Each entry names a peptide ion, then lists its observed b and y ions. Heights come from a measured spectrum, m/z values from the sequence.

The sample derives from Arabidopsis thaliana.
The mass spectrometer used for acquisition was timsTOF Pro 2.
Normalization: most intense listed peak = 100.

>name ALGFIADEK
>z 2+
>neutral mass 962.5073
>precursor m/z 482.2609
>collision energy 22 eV
m/z	интенсивность	отнесение
391.182	89	y(3)
462.219	18	y(4)
575.304	76	y(5)
688.366	46	b(7)
722.372	100	y(6)
779.393	92	y(7)

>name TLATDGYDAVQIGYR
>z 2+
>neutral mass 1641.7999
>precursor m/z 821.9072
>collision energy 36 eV
m/z	интенсивность	отнесение
215.139	81	b(2)
286.176	84	b(3)
387.224	41	b(4)
395.204	63	y(3)
502.251	75	b(5)
508.288	45	y(4)
636.346	68	y(5)
722.336	49	b(7)
735.415	79	y(6)
806.452	100	y(7)
837.362	14	b(8)
908.400	43	b(9)
921.479	34	y(8)
1007.468	20	b(10)
1084.542	73	y(9)
1135.527	50	b(11)
1141.564	71	y(10)
1248.611	39	b(12)
1256.591	86	y(11)
1357.638	45	y(12)
1428.675	35	y(13)

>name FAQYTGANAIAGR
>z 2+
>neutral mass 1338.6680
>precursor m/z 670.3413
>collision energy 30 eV
m/z	интенсивность	отнесение
219.113	69	b(2)
303.178	28	y(3)
347.171	58	b(3)
416.262	61	y(4)
487.299	49	y(5)
510.235	78	b(4)
601.342	70	y(6)
611.282	67	b(5)
668.304	10	b(6)
672.379	60	y(7)
729.400	63	y(8)
739.341	26	b(7)
830.448	100	y(9)
924.421	6	b(9)
993.511	44	y(10)
1037.505	34	b(10)
1121.570	59	y(11)

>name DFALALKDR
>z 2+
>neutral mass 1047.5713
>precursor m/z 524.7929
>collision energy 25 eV
m/z	интенсивность	отнесение
334.140	41	b(3)
418.241	64	y(3)
447.224	58	b(4)
531.325	65	y(4)
602.362	100	y(5)
631.345	50	b(6)
715.446	92	y(6)
786.483	72	y(7)
874.467	19	b(8)

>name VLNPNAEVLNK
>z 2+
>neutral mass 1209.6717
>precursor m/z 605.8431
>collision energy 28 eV
m/z	интенсивность	отнесение
327.203	79	b(3)
374.240	19	y(3)
473.308	26	y(4)
602.351	23	y(5)
673.388	33	y(6)
738.378	37	b(7)
787.431	35	y(7)
837.446	34	b(8)
884.484	100	y(8)
998.527	38	y(9)
1111.611	37	y(10)

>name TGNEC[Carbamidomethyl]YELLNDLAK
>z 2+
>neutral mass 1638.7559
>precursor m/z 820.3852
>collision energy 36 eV
m/z	интенсивность	отнесение
402.162	89	b(4)
446.261	8	y(4)
560.304	100	y(5)
673.388	59	y(6)
725.256	90	b(6)
786.472	92	y(7)
854.299	57	b(7)
915.515	74	y(8)
1238.609	25	y(10)
1367.651	47	y(11)

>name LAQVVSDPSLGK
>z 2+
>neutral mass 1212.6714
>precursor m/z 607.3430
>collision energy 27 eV
m/z	интенсивность	отнесение
313.187	100	b(3)
412.255	21	b(4)
501.303	49	y(5)
598.356	24	b(6)
616.330	35	y(6)
703.362	72	y(7)
713.383	38	b(7)
802.430	35	y(8)
901.499	37	y(9)
1029.557	41	y(10)
1100.595	27	y(11)

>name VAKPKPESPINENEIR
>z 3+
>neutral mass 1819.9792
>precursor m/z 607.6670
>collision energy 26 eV
m/z	интенсивность	отнесение
531.289	100	y(4)
660.331	81	y(5)
750.451	60	b(7)
761.897	74	y(13)^2
774.374	46	y(6)
825.944	67	y(14)^2
1047.620	76	b(10)

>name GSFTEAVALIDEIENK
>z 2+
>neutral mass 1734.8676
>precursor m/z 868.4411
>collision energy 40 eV
m/z	интенсивность	отнесение
393.177	78	b(4)
522.219	74	b(5)
593.257	100	b(6)
632.325	52	y(5)
692.325	86	b(7)
747.352	77	y(6)
763.362	69	b(8)
860.436	65	y(7)
973.520	37	y(8)
989.530	60	b(10)
1044.557	68	y(9)
1143.626	28	y(10)
1214.663	41	y(11)